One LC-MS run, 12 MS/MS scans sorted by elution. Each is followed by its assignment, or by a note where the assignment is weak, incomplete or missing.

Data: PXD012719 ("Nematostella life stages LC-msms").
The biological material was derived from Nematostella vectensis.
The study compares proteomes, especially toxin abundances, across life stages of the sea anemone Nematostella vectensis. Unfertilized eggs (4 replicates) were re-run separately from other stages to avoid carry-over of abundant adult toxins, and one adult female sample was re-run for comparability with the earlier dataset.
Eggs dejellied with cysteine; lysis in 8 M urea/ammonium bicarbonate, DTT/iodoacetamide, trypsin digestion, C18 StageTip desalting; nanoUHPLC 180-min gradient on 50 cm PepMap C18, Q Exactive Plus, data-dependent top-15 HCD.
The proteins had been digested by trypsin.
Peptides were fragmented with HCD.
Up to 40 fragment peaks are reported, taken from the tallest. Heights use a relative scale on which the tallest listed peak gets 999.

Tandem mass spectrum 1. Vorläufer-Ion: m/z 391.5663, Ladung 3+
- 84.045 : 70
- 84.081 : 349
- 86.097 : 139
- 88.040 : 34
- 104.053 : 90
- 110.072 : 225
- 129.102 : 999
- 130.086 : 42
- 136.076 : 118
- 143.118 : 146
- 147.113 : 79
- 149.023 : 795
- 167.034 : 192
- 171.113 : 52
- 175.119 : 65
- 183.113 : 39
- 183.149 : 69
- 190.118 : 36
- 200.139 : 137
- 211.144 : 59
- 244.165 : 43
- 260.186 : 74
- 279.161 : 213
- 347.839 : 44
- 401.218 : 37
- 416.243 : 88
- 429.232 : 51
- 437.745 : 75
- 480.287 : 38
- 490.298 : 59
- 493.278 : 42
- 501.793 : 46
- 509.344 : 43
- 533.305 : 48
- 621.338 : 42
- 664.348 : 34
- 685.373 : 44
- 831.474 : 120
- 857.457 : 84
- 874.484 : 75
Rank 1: VAKPLMNTK(carb)K (prob. 0.75)
Interpreted peaks:
y1	147.113
y4	533.305
y5	664.348
y7	874.484
y7++	437.745
y8++	501.793
b2	171.113
b5	509.344
y1-H2O	129.102
y1-NH3	130.086
y7-NH3	857.457
y7-NH3++	429.232
y8-NH3++	493.278
b4-NH3++	190.118
a2	143.118
immonium K-NH3	84.081
immonium L/I	86.097
immonium M	104.053

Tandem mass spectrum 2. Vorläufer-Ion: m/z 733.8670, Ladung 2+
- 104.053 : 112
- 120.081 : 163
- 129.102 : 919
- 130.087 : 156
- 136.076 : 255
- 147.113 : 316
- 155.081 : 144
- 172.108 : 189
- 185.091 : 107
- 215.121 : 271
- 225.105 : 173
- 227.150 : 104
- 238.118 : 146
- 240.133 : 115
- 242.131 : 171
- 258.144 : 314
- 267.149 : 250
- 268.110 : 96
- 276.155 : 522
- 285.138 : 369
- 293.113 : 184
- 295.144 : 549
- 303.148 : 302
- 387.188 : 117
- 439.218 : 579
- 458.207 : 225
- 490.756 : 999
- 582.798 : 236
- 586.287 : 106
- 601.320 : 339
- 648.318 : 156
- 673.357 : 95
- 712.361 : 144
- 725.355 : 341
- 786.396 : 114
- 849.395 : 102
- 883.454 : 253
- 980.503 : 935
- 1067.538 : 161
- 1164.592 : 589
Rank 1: (carb)-KMPSPPGQPVEEK (prob. 0.85)
Precursor error: -2.8 ppm
Source protein: Uncharacterized protein (NEMVEDRAFT_v1g243056, A7S5T0)
Interpreted peaks:
y1	147.113
y2	276.155
y5	601.320
y7	786.396
y8	883.454
y9	980.503
y9++	490.756
y10	1067.538
y11	1164.592
y11++	582.798
y12++	648.318
b1	172.108
b2	303.148
y1-H2O	129.102
y1-NH3	130.087
y2-H2O	258.144
y3-H2O	387.188
b2-H2O	285.138
b8-NH3	849.395
precursor-NH3++	725.355
PG internal	155.081
PS internal	185.091
immonium M	104.053

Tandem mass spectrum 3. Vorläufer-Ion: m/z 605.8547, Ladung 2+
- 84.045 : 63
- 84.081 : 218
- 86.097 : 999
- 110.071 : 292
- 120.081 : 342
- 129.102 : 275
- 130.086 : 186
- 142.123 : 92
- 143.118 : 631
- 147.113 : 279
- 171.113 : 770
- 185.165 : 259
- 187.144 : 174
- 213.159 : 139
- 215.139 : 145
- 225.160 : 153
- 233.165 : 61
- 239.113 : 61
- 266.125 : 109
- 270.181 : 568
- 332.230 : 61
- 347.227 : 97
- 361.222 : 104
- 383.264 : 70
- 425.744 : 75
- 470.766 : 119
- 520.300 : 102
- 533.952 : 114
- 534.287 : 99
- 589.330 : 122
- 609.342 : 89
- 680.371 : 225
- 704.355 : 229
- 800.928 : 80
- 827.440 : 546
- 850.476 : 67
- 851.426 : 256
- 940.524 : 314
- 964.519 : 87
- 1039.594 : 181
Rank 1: AVVLFANYGKK selected as M+1 (prob. 0.99)
Source protein: TIR domain-containing protein (NEMVEDRAFT_v1g243976, A7SAI7)
Interpreted peaks:
y1	147.113
y3	332.230
y6	680.371
y7	827.440
y8	940.524
y8++	470.766
y9	1039.594
y9++	520.300
b2	171.113
b3	270.181
b4	383.264
y1-H2O	129.102
y1-NH3	130.086
a2	143.118
VL-CO internal	185.165
VL internal	213.159
immonium K-NH3	84.081
immonium L/I	86.097
immonium F	120.081

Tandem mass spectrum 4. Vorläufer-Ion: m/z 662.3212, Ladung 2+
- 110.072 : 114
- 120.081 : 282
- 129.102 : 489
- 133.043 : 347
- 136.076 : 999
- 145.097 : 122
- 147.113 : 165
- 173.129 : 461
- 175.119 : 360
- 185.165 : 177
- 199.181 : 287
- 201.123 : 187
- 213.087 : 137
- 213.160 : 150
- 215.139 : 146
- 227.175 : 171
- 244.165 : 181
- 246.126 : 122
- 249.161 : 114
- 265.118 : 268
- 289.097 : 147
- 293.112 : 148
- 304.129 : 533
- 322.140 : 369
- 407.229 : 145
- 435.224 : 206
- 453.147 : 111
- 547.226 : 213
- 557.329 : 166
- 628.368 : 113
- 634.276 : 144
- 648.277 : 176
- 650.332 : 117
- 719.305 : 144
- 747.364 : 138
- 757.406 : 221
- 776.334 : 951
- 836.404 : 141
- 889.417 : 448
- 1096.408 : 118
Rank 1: YEC(cam)LEAPLAEK selected as M+1 (prob. 0.90)
Source protein: Spectrin beta chain (NEMVEDRAFT_v1g165235, A7S1C0)
Interpreted peaks:
y1	147.113
y5	557.329
y6	628.368
y7	757.406
b2	293.112
b3	453.147
y1-H2O	129.102
a2	265.118
immonium C(cam)	133.043
immonium Y	136.076

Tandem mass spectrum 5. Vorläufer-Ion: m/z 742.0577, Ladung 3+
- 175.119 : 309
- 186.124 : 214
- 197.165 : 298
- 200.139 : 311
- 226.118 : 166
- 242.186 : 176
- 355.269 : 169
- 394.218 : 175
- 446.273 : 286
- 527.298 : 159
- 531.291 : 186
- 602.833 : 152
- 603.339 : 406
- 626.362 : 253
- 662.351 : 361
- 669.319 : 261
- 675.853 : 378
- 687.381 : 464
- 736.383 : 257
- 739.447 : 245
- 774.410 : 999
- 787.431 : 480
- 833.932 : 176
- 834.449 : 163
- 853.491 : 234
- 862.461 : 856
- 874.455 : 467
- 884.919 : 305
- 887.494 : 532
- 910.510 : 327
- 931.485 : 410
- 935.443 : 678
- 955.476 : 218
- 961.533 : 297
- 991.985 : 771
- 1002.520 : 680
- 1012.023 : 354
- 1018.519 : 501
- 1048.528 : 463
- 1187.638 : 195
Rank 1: AKLNELYGEDKVSLTDASLR selected as M+2 (prob. 0.90)
Source protein: NADP-dependent oxidoreductase domain-containing protein (NEMVEDRAFT_v1g166341, A7S4K0)
Interpreted peaks:
y1	175.119
y4	446.273
y6	662.351
y8	862.461
y9	961.533
y11++	602.833
y15++	833.932
y17++	955.476
y18++	1012.023
b2	200.139
b9	1018.519
y11-NH3	1187.638
y11++ iso1	603.339

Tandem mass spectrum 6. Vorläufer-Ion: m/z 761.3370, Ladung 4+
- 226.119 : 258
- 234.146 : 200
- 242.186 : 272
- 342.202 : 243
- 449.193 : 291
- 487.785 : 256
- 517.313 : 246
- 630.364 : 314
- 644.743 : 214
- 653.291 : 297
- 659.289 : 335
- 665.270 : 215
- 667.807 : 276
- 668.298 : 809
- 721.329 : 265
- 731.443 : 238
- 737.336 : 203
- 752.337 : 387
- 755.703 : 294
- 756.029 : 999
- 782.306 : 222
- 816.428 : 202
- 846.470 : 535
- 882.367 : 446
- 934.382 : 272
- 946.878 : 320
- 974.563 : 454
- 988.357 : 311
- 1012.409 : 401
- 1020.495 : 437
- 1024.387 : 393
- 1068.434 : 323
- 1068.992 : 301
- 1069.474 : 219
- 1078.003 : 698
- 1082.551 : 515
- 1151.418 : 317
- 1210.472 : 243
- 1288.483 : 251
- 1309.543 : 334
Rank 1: IKPGMSQFQMESLFQHYC(cam)YSEGGC(cam)R selected as M+2 (prob. 0.90)
Source protein: Xaa-Pro dipeptidase (NEMVEDRAFT_v1g236342, A7RHF5)
Interpreted peaks:
y4	449.193
y6	665.270
y8	988.357
y9	1151.418
y10	1288.483
y10++	644.743
y12++	782.306
y14++	882.367
y15++	946.878
y16++	1012.409
b2	242.186

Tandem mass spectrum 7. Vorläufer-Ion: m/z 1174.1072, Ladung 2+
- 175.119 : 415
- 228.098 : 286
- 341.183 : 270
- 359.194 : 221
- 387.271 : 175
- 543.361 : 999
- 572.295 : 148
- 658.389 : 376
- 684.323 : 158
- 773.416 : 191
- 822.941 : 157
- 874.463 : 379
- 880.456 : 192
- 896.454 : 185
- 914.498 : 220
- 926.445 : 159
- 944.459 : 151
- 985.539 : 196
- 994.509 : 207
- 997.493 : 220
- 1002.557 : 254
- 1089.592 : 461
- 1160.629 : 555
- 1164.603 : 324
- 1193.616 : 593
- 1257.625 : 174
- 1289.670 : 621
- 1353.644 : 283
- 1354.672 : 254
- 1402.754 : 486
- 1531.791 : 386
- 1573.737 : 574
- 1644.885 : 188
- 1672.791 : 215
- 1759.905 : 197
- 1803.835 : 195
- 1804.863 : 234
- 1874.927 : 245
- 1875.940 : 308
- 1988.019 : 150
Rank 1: GSTILDDLELEASKTDDGVVIR selected as M+1 (prob. 0.99)
Source protein: Cadherin domain-containing protein (NEMVEDRAFT_v1g167342, A7S7D3)
Interpreted peaks:
y1	175.119
y3	387.271
y5	543.361
y6	658.389
y7	773.416
y8	874.463
y9	1002.557
y10	1089.592
y11	1160.629
y12	1289.670
y13	1402.754
y14	1531.791
y15	1644.885
y15++	822.941
y16	1759.905
y16++	880.456
y17	1874.927
y18	1988.019
y18++	994.509
b4	359.194
b9	944.459
b12	1257.625
b17	1803.835
y9-NH3	985.539
b3-H2O	228.098
b4-H2O	341.183
b7-H2O	684.323
b9-H2O	926.445
precursor-H2O++	1164.603
y17 iso1	1875.940

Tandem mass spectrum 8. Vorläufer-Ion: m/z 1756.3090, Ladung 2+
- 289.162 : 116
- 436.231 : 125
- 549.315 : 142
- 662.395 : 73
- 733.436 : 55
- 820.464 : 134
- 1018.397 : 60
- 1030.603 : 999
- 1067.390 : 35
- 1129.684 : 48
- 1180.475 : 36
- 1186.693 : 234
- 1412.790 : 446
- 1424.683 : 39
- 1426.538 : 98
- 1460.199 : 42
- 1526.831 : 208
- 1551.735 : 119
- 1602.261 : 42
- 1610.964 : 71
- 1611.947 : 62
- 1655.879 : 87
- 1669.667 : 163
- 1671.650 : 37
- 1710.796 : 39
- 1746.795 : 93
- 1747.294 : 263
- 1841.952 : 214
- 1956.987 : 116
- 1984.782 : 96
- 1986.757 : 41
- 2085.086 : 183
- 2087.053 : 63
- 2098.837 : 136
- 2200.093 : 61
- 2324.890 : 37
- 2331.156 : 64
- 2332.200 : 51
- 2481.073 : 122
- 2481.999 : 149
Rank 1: FC(cam)TPSANC(cam)EIMDKDWENPEGVPISAILFGGR selected as M+1 (prob. 0.99)
Source protein: phosphoenolpyruvate carboxykinase (GTP) (NEMVEDRAFT_v1g103590, A7S418)
Interpreted peaks:
y3	289.162
y4	436.231
y5	549.315
y6	662.395
y7	733.436
y8	820.464
y10	1030.603
y11	1129.684
y12	1186.693
y14	1412.790
y15	1526.831
y16	1655.879
y17	1841.952
y18	1956.987
y19	2085.086
y20	2200.093
y21	2331.156
y28++	1551.735
y29++	1602.261
b9	1067.390
b10	1180.475
b12	1426.538
b14	1669.667
b16	1984.782
b17	2098.837
precursor-H2O++	1746.795
precursor-NH3++	1747.294

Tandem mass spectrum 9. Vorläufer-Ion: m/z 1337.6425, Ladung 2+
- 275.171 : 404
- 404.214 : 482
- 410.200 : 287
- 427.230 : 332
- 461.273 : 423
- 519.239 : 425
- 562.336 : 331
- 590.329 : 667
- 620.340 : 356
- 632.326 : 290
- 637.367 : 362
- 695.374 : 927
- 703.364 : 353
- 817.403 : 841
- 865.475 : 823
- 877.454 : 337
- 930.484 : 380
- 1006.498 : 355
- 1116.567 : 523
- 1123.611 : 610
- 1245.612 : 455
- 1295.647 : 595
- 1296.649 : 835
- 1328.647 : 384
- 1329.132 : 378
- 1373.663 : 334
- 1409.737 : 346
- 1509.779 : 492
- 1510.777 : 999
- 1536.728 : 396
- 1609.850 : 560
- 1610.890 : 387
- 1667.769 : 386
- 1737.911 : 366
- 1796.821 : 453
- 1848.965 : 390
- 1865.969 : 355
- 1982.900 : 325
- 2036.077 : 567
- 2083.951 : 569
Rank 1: KYNAITWEMYQEWINALDEGAK selected as M+1 (prob. 0.99)
Source protein: Delta(3),Delta(2)-enoyl-CoA isomerase (NEMVEDRAFT_v1g194333, A7SWU2)
Interpreted peaks:
y3	275.171
y4	404.214
y5	519.239
y6	632.326
y7	703.364
y8	817.403
y9	930.484
y10	1116.567
y11	1245.612
y12	1373.663
y13	1536.728
y14	1667.769
y15	1796.821
y16	1982.900
y17	2083.951
b5	590.329
b7	877.454
b8	1006.498
a5	562.336

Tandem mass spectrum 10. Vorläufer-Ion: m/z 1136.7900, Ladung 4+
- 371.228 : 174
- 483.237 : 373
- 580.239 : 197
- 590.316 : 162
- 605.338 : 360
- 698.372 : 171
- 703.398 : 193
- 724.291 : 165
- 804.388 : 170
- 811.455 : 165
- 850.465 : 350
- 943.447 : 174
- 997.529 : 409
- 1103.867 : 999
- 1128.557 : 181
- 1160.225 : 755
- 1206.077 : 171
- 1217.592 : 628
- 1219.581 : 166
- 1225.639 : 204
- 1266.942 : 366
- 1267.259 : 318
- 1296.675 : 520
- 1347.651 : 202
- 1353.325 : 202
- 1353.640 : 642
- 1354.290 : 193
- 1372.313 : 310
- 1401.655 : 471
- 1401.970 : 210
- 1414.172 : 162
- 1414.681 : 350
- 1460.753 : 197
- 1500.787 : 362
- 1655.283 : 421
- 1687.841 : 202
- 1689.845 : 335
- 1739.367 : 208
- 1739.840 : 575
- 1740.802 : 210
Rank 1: LEVSGPYFGDPAPPC(cam)KPGPC(cam)WQLWDYEVAEVFFLGEKEK selected as M+2 (prob. 0.90)
Source protein: Uncharacterized protein (NEMVEDRAFT_v1g110064, A7S9M0)
Interpreted peaks:
y5	590.316
y6	703.398
y7	850.465
y8	997.529
y10	1225.639
y11	1296.675
y12++	698.372
y14	1687.841
y23++	1414.172
y27++	1655.283
y27+++	1103.867
PPC(cam)K internal	483.237
PYFGD internal	580.239
y23++ iso1	1414.681

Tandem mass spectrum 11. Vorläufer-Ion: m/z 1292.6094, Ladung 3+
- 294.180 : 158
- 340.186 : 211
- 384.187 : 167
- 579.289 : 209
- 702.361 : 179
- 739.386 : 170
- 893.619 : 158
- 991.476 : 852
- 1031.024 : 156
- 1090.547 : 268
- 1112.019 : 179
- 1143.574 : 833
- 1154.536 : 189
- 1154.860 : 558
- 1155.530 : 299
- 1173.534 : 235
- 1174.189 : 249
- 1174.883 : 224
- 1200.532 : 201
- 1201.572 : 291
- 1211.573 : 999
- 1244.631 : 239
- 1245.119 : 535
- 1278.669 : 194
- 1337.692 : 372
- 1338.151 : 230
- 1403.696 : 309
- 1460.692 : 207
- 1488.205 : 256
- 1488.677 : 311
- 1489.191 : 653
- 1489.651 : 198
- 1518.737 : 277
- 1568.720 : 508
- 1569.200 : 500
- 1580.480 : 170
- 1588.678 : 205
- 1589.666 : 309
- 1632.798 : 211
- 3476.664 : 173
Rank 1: LELGPTQC(cam)GDEWSDPELMALLDAELVHQFGNNFK selected as M+2 (prob. 0.90)
Source protein: GTP cyclohydrolase 1 feedback regulatory protein (NEMVEDRAFT_v1g194136, A7SW52)
Interpreted peaks:
y2	294.180
y5	579.289
y8	991.476
y9	1090.547
y12	1403.696
y12++	702.361
y13	1518.737
y20++	1143.574
y22++	1244.631
y26++	1488.205
y31+++	1173.534
b7	739.386
b11	1200.532
b14	1588.678
PEL internal	340.186
GPTQ internal	384.187

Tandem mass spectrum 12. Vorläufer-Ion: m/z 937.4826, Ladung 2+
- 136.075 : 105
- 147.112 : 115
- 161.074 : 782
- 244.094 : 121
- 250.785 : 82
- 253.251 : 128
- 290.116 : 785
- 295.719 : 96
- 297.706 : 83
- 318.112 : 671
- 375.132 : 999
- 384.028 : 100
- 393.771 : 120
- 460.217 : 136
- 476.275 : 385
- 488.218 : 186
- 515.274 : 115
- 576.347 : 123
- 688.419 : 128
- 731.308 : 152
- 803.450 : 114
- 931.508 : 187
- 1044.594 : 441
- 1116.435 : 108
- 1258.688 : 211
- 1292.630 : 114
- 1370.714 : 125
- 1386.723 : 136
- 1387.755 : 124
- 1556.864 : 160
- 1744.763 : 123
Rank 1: (cam)-MEGLQDVIQDIVSEIK (prob. 0.60); alternatively M(cam)EGLQDVIQDIVSEIK (prob. 0.10); alternatively ME(cam)GLQDVIQDIVSEIK (prob. 0.05)
The site of the modification is ambiguous.
Interpreted peaks, assuming the first:
y1	147.112
y4	476.275
y6	688.419
y7	803.450
y8	931.508
y9	1044.594
y11	1258.688
y14	1556.864
b2	318.112
b3	375.132
b4	488.218
b6	731.308
a1	161.074
a2	290.116
QD internal	244.094